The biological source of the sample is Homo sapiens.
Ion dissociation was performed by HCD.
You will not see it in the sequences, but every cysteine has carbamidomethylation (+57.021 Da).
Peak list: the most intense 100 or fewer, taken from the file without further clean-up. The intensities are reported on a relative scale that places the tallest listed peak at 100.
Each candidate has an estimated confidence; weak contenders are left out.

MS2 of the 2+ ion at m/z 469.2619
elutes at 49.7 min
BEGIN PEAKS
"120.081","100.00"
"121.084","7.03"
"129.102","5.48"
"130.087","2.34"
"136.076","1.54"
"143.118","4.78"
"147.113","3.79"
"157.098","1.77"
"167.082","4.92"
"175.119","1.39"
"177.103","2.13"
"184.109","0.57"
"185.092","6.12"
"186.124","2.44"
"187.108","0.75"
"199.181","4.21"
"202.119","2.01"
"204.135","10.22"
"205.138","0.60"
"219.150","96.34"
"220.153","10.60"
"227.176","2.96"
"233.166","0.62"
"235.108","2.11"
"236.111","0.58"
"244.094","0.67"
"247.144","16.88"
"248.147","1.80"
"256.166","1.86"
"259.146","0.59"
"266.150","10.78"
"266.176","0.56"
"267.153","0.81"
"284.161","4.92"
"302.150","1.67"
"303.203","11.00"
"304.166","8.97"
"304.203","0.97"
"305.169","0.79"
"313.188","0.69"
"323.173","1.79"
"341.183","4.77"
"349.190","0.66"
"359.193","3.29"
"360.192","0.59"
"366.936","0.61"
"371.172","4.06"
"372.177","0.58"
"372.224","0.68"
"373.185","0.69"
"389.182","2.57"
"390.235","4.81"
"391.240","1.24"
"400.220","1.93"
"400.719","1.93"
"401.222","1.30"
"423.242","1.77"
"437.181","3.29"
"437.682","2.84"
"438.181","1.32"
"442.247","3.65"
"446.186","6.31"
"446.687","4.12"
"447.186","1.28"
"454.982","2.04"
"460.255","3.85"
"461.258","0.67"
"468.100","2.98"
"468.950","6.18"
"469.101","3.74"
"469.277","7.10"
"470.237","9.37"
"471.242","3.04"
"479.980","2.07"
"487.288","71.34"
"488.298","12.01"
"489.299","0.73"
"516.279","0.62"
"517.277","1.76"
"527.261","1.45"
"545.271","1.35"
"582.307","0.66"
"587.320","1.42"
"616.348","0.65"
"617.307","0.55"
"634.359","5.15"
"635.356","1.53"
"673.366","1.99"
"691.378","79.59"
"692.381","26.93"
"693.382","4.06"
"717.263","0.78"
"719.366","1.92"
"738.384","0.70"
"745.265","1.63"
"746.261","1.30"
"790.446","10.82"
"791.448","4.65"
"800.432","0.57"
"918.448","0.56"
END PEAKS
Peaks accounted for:
- y(1), 147.113
- y(2), 204.135
- y(3), 303.203
- y(4), 390.235
- y(5), 487.288
- y(6), 634.359
- y(7), 691.378
- y(8), 790.446
- b(2), 247.144
- b(3), 304.166
- y(1)-H2O, 129.102
- y(1)-NH3, 130.087
- y(2)-H2O, 186.124
- y(2)-NH3, 187.108
- y(4)-H2O, 372.224
- y(6)-H2O, 616.348
- y(7)-H2O, 673.366
- b(6)-H2O, 617.307
- a(2), 219.150
- parent-H2O++, 460.255
- int VG, 157.098
- int PS-H2O, 167.082
- int PS, 185.092
- int PSV-H2O, 266.150
- int PSV, 284.161
- int GFP, 302.150
- int PSVG, 341.183
- int GFPS, 389.182
- int VGFP, 401.222
- Imm-F, 120.081
- Imm-F M+1, 121.084
- y(2) M+1, 205.138
- a(2) M+1, 220.153
- b(2) M+1, 248.147
- int PSV-H2O M+1, 267.153
- y(3) M+1, 304.203
- b(3) M+1, 305.169
- y(4) M+1, 391.240
- y(6) M+1, 635.356
- y(7) M+1, 692.381
- y(7) M+2, 693.382
- y(8) M+1, 791.448
Peptide call: FVGFPSVGK, probability 99%
Molecular formula: C46H68N10O11; Monoisotopic mass: 936.5069 Da; Error: +2.5 ppm; Intensity explained: 80%; Bond coverage: 8 of 8; Protein: Developmentally-regulated GTP-binding protein 1 (DRG1, Q9Y295); Species: Homo sapiens; Neutral mass: 936.509 Da